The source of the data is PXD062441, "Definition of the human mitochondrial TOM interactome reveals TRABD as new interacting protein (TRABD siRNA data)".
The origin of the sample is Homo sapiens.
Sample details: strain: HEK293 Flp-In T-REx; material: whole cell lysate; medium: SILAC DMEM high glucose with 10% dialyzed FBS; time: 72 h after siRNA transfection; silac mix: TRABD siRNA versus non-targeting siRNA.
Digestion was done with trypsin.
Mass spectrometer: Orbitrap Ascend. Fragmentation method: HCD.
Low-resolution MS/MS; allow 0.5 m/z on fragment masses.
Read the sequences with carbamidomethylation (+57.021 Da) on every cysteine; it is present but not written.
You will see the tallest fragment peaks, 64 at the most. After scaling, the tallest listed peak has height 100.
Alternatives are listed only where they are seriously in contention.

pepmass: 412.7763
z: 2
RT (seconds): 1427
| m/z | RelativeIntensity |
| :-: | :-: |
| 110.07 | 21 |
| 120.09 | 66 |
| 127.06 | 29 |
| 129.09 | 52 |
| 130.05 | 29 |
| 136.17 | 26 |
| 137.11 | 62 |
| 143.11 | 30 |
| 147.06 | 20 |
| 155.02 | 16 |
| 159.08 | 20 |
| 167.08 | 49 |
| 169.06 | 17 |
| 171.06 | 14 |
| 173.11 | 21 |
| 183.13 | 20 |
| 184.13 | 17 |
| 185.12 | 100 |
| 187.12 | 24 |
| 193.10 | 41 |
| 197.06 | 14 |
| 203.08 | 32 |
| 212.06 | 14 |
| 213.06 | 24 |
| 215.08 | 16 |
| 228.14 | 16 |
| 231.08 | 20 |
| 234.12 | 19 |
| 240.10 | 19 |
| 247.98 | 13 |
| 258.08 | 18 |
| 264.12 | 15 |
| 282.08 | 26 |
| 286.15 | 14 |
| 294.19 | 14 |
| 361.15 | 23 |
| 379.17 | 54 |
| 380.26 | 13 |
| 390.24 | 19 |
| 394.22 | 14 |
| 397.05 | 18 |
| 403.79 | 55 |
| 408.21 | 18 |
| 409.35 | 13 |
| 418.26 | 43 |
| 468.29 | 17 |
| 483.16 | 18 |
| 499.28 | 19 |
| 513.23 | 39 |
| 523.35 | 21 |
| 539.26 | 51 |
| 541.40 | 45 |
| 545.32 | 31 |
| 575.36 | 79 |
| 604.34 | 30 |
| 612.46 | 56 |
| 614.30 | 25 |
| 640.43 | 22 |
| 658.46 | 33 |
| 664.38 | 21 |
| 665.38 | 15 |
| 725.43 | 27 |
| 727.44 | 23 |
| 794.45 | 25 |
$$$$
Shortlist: {"K[+8.0142]IPVPPR[+10.0083]": "99%"}
Mods: a heavy SILAC label on K1 and a heavy SILAC label on R7
Formula: C26[13C]12H67N5[15N]6O8
Error: -2.2 ppm
Measured neutral mass: 823.538 Da
Peak identities:
167.08: y(1)-H2O
185.12: y(1)
264.12: y(2)-H2O
282.08: y(2)
361.15: y(3)-H2O
379.17: y(3)
380.26: y(3)+i
403.79: p-H2O(2+)
575.36: y(5)
640.43: b(6)